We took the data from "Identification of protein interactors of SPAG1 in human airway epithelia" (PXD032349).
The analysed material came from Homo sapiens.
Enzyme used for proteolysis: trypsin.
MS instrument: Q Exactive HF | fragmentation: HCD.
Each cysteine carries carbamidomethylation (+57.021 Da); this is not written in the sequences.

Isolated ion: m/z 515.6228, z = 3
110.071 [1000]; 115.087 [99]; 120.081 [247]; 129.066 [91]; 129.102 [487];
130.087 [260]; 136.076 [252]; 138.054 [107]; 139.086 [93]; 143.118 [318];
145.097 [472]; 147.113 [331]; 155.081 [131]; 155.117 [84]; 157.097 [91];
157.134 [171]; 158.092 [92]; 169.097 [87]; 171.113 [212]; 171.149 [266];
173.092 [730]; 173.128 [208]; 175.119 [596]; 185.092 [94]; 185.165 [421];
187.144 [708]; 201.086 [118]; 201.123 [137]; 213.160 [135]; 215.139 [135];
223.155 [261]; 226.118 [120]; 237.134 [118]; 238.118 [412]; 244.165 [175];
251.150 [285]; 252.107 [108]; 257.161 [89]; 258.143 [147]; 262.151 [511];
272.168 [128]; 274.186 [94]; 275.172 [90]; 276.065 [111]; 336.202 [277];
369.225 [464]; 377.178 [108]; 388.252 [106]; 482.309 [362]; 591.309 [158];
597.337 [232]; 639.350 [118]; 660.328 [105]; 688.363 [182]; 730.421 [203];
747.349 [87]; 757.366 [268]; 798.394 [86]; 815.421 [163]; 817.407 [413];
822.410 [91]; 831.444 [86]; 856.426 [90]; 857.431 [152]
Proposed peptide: VVHLSQEINHLQK
Conf.: high
Mods: none
Chemical formula: C68H113N21O20
Mass error: -0.3 ppm
Cleavages seen: 5 of 12
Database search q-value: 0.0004
Source protein: Unconventional myosin-Vc (MYO5C, Q9NQX4)
Position in protein: 1173-1185
What each peak is:
| m/z | ion |
|---|---|
| 110.071 | imm H |
| 129.102 | y1-H2O |
| 147.113 | y1 |
| 336.202 | b3 |
| 171.149 | a2 |
| 130.087 | y1-NH3 |
| 258.143 | y2-NH3 |
| 639.350 | y5 |
| 388.252 | y3 |
| 275.172 | y2 |
| 257.161 | y2-H2O |
Likely co-fragmented peptide: TAVCDIPPR, charge 2, m/z 514.76; its peaks: b2 173.092, y1 175.119, y3 369.225, y4 482.309, y5 597.337, y6 757.366